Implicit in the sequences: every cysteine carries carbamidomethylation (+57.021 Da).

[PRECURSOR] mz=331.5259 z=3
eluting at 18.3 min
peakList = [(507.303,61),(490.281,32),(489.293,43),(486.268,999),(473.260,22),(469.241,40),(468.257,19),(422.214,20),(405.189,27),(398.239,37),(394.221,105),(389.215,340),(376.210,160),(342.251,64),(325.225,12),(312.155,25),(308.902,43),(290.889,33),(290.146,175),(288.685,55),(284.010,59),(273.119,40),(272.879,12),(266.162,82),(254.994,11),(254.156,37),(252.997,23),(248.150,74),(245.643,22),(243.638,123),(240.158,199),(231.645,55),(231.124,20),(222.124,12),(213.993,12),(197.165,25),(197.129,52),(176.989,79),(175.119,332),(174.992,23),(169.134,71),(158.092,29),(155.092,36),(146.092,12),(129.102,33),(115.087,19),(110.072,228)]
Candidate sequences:
  HKQLPVDR (very high)
Modifications: none
Chemical formula: C43H73N15O12
Error: -0.4 ppm
Intensity explained: 77%
Cleavages seen: 6 of 7
Protein: Epidermal growth factor receptor kinase substrate 8 (EPS8, Q12929)
Residues: 675-682
Organism: Homo sapiens
Measured neutral mass: 991.556 Da
Fragment annotation: 486.27: y4 | 389.22: y3 | 175.12: y1 | 110.07: immonium H | 290.15: y2 | 376.21: b3-H2O | 243.64: y4++ | 394.22: b3 | 266.16: b2 | 248.15: b2-H2O | 169.13: internal-PV-CO | 507.30: b4 | 197.13: internal-PV | 489.29: b4-H2O | 273.12: y2-NH3 | 469.24: y4-NH3 | 254.16: b4++ | 490.28: b4-NH3 | 158.09: y1-NH3 | 312.16: internal-PVD | 245.64: b4-NH3++ | 468.26: y4-H2O

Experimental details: Species of origin: Homo sapiens. Proteolysis: trypsin. Ions fragmented via HCD.